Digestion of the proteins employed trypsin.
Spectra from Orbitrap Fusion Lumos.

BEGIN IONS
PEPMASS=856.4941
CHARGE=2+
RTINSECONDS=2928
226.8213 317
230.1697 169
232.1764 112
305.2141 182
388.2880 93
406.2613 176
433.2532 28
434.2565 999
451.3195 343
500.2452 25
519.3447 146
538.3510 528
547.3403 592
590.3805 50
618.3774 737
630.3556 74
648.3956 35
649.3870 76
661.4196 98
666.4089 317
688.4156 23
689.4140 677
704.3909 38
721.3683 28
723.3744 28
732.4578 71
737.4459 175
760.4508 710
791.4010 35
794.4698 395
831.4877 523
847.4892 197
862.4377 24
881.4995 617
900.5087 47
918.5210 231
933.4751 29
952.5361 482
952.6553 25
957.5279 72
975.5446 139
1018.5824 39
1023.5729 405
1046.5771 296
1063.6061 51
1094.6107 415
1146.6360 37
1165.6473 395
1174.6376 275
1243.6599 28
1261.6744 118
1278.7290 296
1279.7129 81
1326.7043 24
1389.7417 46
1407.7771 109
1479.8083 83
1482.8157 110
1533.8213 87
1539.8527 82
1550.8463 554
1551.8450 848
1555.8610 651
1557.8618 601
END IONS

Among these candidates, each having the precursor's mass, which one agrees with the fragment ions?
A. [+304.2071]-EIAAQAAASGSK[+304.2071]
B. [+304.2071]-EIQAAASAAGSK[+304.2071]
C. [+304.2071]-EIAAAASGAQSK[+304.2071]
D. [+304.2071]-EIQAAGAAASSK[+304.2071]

Choice C ([+304.2071]-EIAAAASGAQSK[+304.2071]). Compare the matched b and y ions: 12 for A, 12 for B, 22 for C and 8 for D.

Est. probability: 99%
Annotation: 434.2565 = b(1) | 618.3774 = b(3) | 760.4508 = b(5) | 689.4140 = b(4) | 881.4995 = y(6) | 547.3403 = b(2) | 538.3510 = y(2) | 831.4877 = b(6) | 952.5361 = y(7) | 1094.6107 = y(9) | 1023.5729 = y(8) | 794.4698 = y(5) | 1165.6473 = y(10) | 451.3195 = y(1) | 666.4089 = y(3) | 1046.5771 = b(9) | 1278.7290 = y(11) | 1174.6376 = b(10) | 918.5210 = b(7) | 847.4892 = p-H2O²⁺ | 305.2141 = tag ion | 406.2613 = a(1) | 737.4459 = y(4) | 519.3447 = a(2) | 975.5446 = b(8) | 1261.6744 = b(11) | 661.4196 = a(4) | 649.3870 = y(3)-NH3 | 957.5279 = b(8)-H2O | 732.4578 = a(5) | 590.3805 = a(3) | 900.5087 = b(7)-H2O | 1018.5824 = a(9) | 1146.6360 = a(10) | 648.3956 = y(3)-H2O | 1243.6599 = b(11)-H2O